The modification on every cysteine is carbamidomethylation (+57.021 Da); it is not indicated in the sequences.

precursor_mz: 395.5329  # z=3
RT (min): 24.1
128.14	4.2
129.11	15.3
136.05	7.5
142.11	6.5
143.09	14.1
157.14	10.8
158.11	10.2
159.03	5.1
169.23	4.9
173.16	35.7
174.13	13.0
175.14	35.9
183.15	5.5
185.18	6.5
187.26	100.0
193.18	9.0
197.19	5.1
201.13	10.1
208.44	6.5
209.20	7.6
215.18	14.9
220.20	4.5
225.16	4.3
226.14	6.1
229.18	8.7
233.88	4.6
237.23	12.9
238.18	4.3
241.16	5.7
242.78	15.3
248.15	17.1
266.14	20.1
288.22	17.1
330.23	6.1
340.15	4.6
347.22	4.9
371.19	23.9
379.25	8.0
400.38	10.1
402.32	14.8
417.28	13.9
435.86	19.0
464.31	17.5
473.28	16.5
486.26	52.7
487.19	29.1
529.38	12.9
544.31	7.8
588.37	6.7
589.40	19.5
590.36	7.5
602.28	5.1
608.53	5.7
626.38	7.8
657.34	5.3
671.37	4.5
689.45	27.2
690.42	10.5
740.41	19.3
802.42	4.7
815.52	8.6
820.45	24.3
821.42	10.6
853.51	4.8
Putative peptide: VGAHMSEALNR (high)
Mods: none
Molecular formula: C48H81N17O16S
Matched intensity: 24%
Backbone bonds with an ion: 7 of 10
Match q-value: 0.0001
Residues whose order the peaks leave open: V1-G2, A3-H4, L9-N10
Fragment ions: 129.11 (a2+) | 157.14 (b2+) | 175.14 (y1+) | 183.15 (b4++) | 237.23 (y4++) | 347.22 (b4-H2O+) | 402.32 (y3+) | 473.28 (y4+) | 602.28 (y5+) | 671.37 (y6-H2O+) | 689.45 (y6+) | 690.42 (y6+ isotope) | 802.42 (y7-H2O+) | 820.45 (y7+) | 821.42 (y7+ isotope)

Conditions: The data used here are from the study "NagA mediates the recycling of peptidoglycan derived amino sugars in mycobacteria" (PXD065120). Species sampled: Mycolicibacterium smegmatis. Sample conditions: material: whole cells; medium: Middlebrook 7H9; time: mid-exponential phase (OD600 0.8); genotype: wild type. Proteins were digested with trypsin. The mass spectrometer used for acquisition was Orbitrap Fusion. Fragments were measured at unit resolution, so match them within 0.5 m/z.